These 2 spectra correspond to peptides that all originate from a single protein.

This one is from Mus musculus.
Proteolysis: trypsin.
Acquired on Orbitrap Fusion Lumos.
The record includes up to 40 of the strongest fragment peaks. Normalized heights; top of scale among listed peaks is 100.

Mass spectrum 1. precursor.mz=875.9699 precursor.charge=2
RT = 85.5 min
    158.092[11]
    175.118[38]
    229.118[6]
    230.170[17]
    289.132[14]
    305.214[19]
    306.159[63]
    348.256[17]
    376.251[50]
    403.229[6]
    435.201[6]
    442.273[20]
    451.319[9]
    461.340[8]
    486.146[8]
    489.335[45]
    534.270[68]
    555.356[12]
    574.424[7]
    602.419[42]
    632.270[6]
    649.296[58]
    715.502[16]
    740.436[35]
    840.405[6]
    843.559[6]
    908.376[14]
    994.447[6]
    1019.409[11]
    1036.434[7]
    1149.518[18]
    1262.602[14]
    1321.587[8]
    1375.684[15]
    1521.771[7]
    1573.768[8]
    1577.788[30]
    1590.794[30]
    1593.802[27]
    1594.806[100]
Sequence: [TMTpro]-ALLIQGSN[Deamidated]DVEMR
Certainty: 0.99
What each peak is:
534.270	y4
306.159	y2
649.296	y5
376.251	b1
489.335	b2
602.419	b3
175.118	y1
305.214	tag ion
1149.518	y10
348.256	a1
715.502	b4
1375.684	y12
908.376	y8
1262.602	y11
289.132	y2-NH3
158.092	y1-NH3
1019.409	y9-NH3
461.340	a2
1036.434	y9
574.424	a3
843.559	b5
632.270	y5-NH3
435.201	y3
229.118	internal-VE

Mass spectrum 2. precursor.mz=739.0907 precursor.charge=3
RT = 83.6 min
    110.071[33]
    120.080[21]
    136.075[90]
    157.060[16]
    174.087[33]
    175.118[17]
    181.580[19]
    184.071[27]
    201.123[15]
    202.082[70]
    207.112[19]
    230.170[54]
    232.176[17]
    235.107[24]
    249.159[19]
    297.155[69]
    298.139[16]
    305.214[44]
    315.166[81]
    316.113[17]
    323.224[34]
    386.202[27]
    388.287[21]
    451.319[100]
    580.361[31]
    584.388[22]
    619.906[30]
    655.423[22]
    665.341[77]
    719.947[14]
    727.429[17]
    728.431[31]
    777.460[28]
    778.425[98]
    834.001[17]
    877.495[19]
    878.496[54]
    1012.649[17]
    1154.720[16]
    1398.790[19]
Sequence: NSIAYLDEAAGNLK[TMTpro]K[TMTpro]
Certainty: 0.99
What each peak is:
451.319	y1
136.075	imm Y
315.166	b3
202.082	b2
297.155	b3-H2O
305.214	tag ion
174.087	a2
619.906	y6²⁺
777.460	y9²⁺
184.071	b2-H2O
386.202	b4
235.107	internal-AY
655.423	y7²⁺
584.388	y5²⁺
207.112	internal-AY-CO
316.113	internal-DEA
834.001	y10²⁺
298.139	b3-NH3
201.123	internal-SI
719.947	y8²⁺

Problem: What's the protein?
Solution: Collagen alpha-1(II) chain (Col2a1, P28481).

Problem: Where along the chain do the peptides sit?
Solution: NSIAYLDEAAGNLKK (1395-1409), ALLIQGSNDVEMR (1410-1422).

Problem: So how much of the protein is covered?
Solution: Sequence coverage is 2% (28 of 1487 residues).